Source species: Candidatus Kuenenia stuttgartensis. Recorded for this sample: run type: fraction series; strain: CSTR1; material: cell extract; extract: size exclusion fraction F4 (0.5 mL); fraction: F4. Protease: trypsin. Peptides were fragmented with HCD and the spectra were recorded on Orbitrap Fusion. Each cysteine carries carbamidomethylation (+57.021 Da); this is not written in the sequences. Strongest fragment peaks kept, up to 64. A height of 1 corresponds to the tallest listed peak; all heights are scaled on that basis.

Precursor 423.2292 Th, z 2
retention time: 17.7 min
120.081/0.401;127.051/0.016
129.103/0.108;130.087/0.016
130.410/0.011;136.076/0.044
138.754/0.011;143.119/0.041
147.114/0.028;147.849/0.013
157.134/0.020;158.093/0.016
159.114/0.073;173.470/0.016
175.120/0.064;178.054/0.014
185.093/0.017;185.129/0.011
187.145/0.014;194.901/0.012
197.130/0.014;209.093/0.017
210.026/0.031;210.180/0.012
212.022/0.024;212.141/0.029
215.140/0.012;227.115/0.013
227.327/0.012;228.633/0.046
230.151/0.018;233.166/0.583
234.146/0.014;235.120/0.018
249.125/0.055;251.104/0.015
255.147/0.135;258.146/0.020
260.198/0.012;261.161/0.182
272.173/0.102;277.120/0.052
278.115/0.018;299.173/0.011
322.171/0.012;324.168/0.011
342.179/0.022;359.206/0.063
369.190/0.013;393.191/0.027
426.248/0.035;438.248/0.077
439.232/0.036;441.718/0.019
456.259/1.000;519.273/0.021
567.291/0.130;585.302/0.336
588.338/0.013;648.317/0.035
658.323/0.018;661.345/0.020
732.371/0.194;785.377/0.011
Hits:
1. LFEPSPR, probability 99%
Mods: none | Error: -0.5 ppm | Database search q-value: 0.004 | Neutral mass: 844.444 Da | Specificity: one end was not made by the enzyme | Order taken from the database: none
Marked peaks:
Imm-F	120.081
y1-17	158.093
y1	175.120
PS internal	185.093
y4^2	228.633
a2	233.166
FE-28 internal	249.125
y2-17	255.147
b2	261.161
y2	272.173
FE internal	277.120
y3-17	342.179
y3	359.206
y4-18	438.248
y4-17	439.232
y4	456.259
y5-18	567.291
y5	585.302
y6	732.371